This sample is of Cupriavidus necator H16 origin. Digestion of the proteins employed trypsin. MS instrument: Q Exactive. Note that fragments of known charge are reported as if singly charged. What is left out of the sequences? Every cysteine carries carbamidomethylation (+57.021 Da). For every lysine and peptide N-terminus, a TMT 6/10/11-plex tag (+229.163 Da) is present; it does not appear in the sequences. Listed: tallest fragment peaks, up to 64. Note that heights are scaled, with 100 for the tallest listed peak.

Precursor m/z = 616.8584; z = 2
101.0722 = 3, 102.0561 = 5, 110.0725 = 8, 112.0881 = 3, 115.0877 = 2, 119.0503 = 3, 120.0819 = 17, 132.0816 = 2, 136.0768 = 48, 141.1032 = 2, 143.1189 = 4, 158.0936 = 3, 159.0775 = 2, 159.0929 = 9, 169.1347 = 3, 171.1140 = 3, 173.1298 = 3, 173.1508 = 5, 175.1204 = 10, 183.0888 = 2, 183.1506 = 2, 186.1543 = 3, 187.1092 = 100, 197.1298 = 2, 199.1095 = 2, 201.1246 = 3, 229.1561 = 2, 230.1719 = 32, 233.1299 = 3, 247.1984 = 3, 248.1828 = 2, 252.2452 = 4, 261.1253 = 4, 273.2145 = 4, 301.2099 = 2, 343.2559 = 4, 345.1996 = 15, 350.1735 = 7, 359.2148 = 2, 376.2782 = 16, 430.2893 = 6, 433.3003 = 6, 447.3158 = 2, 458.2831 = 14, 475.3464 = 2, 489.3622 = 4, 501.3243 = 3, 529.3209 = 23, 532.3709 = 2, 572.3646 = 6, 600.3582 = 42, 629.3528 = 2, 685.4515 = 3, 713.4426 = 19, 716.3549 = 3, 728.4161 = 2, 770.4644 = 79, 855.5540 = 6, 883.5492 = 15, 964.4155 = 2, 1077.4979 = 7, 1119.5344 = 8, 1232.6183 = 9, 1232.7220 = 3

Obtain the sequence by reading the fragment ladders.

The precursor appears at m/z 616.8584 with charge 2+; its neutral mass is 1231.702 Da.

Starting from a proton (1.007), the b series reads from the N-terminus:
b1 345.1996: +344.1923 = D with the terminal +229.16
b2 458.2831: +113.0835 = L/I
b3 529.3209: +71.0378 = A
b4 600.3582: +71.0373 = A
b5 713.4426: +113.0844 = L/I
b6 770.4644: +57.0218 = G
b7 883.5492: +113.0848 = L/I
Spacing between the final b ion and MH+ minus water: 331.15 = residues not identified by this step

Putting the steps together: DLAALGL<gap 331.15>. This is not a full sequence. Mass does not tell L from I, so L stands for either.

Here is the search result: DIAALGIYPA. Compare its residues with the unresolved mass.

331.15 Da is YPA, whose residues add up to 331.153.
Whole peptide: calculated 1231.702 Da, measured 1231.702.

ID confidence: secure, 99%
Peaks accounted for: 136.0768 is Imm-Y, 143.1189 is internal LG-CO, 171.1140 is internal LG, 187.1092 is y2+, 230.1719 is intact tag, 233.1299 is internal YP-CO, 261.1253 is internal YP, 345.1996 is b1+, 350.1735 is y3+, 430.2893 is a2+, 458.2831 is b2+, 501.3243 is a3+, 529.3209 is b3+, 572.3646 is a4+, 600.3582 is b4+, 685.4515 is a5+, 713.4426 is b5+, 770.4644 is b6+, 855.5540 is a7+, 883.5492 is b7+, 1232.7220 is p+